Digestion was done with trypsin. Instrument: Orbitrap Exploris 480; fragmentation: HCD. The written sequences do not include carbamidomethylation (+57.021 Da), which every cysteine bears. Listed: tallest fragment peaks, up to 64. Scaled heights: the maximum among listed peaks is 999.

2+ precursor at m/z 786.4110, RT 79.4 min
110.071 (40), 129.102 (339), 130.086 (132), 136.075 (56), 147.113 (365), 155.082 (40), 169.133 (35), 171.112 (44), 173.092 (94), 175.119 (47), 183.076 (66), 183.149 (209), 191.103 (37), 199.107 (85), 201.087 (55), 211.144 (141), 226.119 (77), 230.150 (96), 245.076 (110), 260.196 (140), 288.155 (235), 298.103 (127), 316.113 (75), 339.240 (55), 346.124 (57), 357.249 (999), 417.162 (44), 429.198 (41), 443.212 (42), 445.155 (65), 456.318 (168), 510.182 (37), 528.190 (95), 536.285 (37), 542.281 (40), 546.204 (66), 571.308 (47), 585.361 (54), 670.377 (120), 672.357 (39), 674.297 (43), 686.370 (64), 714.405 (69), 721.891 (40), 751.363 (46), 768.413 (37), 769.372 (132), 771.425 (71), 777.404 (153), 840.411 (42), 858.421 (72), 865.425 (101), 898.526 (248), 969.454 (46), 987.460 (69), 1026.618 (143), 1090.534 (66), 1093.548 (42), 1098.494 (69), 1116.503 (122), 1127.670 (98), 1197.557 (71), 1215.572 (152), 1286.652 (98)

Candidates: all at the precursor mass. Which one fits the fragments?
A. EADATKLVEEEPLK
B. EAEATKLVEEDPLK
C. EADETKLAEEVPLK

C, which is EADETKLAEEVPLK.

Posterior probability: 99%
Fragment assignments: y1-H2O (129.102); y1-NH3 (130.086); y1 (147.113); a2 (173.092); b2-H2O (183.076); internal PL-CO (183.149); b2 (201.087); internal PL (211.144); internal TK (230.150); internal DE (245.076); y2 (260.196); b3-H2O (298.103); b3 (316.113); y3-H2O (339.240); internal DET (346.124); y3 (357.249); a4 (417.162); internal AEEV (429.198); internal LAEE (443.212); b4 (445.155); y4 (456.318); b5-H2O (528.190); b5 (546.204); y5 (585.361); b6 (674.297); y12 2+ (686.370); y6 (714.405); y13 2+ (721.891); y7-NH3 (768.413); b7-H2O (769.372); p-H2O 2+ (777.404); b8-H2O (840.411); b8 (858.421); y8 (898.526); b9-H2O (969.454); b9 (987.460); y9 (1026.618); b10-H2O (1098.494); b10 (1116.503); y10 (1127.670); b11-H2O (1197.557); b11 (1215.572)